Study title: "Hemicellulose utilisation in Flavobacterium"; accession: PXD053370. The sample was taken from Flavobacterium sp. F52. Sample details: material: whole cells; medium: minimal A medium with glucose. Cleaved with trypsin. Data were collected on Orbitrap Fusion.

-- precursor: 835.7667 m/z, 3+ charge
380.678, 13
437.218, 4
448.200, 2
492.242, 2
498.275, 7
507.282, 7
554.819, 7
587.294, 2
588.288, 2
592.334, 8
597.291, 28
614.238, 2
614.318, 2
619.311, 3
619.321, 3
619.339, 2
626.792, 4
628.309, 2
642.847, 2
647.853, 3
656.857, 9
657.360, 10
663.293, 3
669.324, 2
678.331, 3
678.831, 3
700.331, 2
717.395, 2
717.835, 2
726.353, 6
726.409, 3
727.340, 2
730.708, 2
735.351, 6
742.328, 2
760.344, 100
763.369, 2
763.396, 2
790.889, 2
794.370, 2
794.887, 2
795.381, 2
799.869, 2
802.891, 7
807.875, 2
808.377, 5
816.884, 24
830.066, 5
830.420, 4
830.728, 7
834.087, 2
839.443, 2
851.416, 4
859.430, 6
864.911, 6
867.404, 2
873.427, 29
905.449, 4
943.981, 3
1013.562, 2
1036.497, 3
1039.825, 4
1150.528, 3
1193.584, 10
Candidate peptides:
#1 AQGKDIISLSLGEPDFNTPDFIK (toss-up)
Precursor neutral mass: 2504.278 Da
Ion assignments:
- b10-H2O²⁺, 498.275
- b10²⁺, 507.282
- b11-H2O²⁺, 554.819
- y10-H2O²⁺, 588.288
- b12²⁺, 592.334
- y10²⁺, 597.291
- y5, 619.339
- b13-H2O²⁺, 647.853
- b13²⁺, 656.857
- b13²⁺ M+1, 657.360
- b7, 726.409
- b18²⁺, 943.981
- b10, 1013.562
- y10, 1193.584